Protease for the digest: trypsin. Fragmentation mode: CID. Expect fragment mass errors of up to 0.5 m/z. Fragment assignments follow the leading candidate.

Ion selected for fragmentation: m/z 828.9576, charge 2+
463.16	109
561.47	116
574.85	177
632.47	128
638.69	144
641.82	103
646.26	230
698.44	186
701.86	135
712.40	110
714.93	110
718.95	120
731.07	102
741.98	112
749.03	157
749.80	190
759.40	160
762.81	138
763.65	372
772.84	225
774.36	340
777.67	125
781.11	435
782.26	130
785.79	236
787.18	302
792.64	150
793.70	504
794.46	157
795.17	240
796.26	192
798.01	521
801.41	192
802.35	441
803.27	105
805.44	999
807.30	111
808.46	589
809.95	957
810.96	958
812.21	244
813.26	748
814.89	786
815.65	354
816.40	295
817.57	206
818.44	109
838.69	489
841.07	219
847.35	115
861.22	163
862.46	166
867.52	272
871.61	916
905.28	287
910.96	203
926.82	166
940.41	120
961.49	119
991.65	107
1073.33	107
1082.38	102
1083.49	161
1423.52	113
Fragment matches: no ion series assigned
Sequences that fit: none found
Observed mass: 1655.901 Da